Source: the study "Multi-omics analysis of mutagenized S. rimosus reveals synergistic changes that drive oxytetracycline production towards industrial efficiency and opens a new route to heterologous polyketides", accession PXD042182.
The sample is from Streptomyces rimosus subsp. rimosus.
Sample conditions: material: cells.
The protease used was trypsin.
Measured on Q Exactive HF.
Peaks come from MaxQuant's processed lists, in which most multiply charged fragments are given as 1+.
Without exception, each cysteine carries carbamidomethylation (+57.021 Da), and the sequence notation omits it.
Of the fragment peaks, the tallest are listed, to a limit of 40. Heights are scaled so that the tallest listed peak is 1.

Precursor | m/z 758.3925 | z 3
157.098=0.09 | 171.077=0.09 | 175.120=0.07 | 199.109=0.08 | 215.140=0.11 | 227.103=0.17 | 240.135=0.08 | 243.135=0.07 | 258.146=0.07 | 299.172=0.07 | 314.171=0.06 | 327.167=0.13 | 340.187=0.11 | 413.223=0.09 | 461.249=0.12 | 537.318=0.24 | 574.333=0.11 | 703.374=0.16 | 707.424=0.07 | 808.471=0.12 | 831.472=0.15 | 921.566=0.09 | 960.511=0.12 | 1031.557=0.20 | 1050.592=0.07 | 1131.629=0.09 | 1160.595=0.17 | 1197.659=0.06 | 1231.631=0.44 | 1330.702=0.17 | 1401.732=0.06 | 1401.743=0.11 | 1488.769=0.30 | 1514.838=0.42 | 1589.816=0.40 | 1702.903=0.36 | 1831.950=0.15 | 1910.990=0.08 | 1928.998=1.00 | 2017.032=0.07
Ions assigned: y1 +R 175.120; y5 461.249; y6 +L 574.333; y7 +E 703.374; y8 +K 831.472; y9 +E 960.511; y10 +A 1031.557; y11 +E 1160.595; y12 +A 1231.631; y13 +V 1330.702; y14 +A 1401.732; y15 +S 1488.769; y16 +T 1589.816; y17 +L 1702.903; y18 +E 1831.950; y19 +P 1928.998; b2 +VG 157.098; b3 +T 258.146; y19-H2O 1910.990; b3-H2O 240.135; b4-H2O 327.167; internal-PE-CO 199.109; internal-LT 215.140; internal-PE 227.103; internal-EL 243.135; internal-PEL 340.187
Matches:
1) VGTSPELTSAVAEAEKELGATGR: 0.99
Chemical formula: C95H161N27O37 | Calculated monoisotopic mass: 2272.1547 Da | Precursor mass error: +0.4 ppm | Share of listed intensity explained: 75% | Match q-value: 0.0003 | Protein match: Phosphoglucosamine mutase (glmM, A0ABY3Z3M7) | Residues: 390-412 | Species: Streptomyces rimosus | Observed mass: 2272.156 Da